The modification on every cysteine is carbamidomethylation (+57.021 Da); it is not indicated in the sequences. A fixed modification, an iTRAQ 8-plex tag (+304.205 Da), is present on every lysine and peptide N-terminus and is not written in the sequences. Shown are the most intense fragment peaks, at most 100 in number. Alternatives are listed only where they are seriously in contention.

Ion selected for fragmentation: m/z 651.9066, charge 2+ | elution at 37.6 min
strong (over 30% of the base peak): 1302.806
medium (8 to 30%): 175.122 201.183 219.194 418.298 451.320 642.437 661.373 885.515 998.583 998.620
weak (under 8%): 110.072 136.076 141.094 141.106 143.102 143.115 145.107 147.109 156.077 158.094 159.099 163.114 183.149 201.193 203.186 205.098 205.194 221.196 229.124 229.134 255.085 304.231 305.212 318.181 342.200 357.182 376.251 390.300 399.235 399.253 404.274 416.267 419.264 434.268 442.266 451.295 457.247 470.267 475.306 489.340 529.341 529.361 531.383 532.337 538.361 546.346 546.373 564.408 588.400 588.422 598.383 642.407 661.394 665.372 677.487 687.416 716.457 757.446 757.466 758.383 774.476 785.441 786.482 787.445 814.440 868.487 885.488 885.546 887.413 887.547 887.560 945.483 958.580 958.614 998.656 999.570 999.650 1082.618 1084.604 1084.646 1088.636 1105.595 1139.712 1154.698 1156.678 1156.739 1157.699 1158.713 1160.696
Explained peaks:
158.094 y1-NH3
175.122 y1
305.212 cleaved tag
390.300 a1
399.235 y4-NH3
416.267 y4
418.298 b1
529.341 y5
546.346 b2
642.437 y6
661.373 b3
757.446 b4-NH3
757.466 y7
774.476 b4
868.487 y8-NH3
885.515 y8
887.547 b5
958.580 b6
1302.806 parent
Ranked matches:
1. LQDLIAVAR | 99%
Mods: only the fixed ones | Chemical formula: C51[13C]7H103N16[15N]O16 | Monoisotopic mass: 1301.7974 Da | Share of listed intensity explained: 42% | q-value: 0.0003 | Observed mass: 1301.799 Da

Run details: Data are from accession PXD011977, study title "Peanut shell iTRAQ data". The specimen is from Arachis hypogaea. Experimental condition: run type: fraction series; material: shell; extract: high-pH reversed-phase peptide fraction; itraq channels: mixed treatment conditions. Digested with trypsin. Instrument used: TripleTOF 5600.